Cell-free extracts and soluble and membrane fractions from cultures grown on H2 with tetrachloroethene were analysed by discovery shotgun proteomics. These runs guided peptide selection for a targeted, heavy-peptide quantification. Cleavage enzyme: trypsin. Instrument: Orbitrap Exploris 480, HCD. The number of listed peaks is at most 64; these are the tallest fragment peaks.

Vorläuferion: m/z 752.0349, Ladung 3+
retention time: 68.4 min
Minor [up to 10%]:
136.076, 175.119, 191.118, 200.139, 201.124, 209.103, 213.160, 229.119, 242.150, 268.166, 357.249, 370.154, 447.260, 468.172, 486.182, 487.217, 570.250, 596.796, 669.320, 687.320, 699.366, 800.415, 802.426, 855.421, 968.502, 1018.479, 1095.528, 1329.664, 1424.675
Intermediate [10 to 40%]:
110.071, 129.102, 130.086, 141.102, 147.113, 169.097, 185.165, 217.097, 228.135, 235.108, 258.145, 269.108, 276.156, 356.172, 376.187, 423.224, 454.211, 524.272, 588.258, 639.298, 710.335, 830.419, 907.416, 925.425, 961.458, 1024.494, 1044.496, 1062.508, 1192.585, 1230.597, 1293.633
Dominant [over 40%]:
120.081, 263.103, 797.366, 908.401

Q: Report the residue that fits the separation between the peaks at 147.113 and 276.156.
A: For a gap of 129.043, the match is glutamate (E), with residue mass 129.043.

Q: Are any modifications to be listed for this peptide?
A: Nope.

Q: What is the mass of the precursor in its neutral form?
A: Multiplying (m/z − 1.00728) by 3 gives a neutral mass of 2253.083 Da.

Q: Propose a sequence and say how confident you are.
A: FDLVFAHMTPAVQSADTFEK
Match confidence: 99%

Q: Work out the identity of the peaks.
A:
147.113  y(1)+ +K
276.156  y(2)+ +E
423.224  y(3)+ +F
524.272  y(4)+ +T
639.298  y(5)+ +D
710.335  y(6)+ +A
797.366  y(7)+ +S
925.425  y(8)+ +Q
1024.494  y(9)+ +V
1095.528  y(10)+ +A
1192.585  y(11)+ +P
596.796  y(11)++
1293.633  y(12)+ +T
1424.675  y(13)+ +M
263.103  b(2)+ +FD
376.187  b(3)+ +L
830.419  b(7)+
961.458  b(8)+ +M
1062.508  b(9)+ +T
1230.597  b(11)+ +PA
1329.664  b(12)+ +V
129.102  y(1)-H2O+
130.086  y(1)-NH3+
258.145  y(2)-H2O+
907.416  y(8)-H2O+
908.401  y(8)-NH3+
454.211  y(8)-H2O++
1044.496  b(9)-H2O+
235.108  a(2)+
802.426  a(7)+
141.102  int. PA-CO
169.097  int. PA
185.165  int. LV-CO
200.139  int. VQ-CO
201.124  int. DL-CO
209.103  int. AH
213.160  int. LV
228.135  int. VQ
229.119  int. DL
268.166  int. PAV
269.108  int. HM
356.172  int. FAH
370.154  int. HMT
110.071  immonium H
120.081  immonium F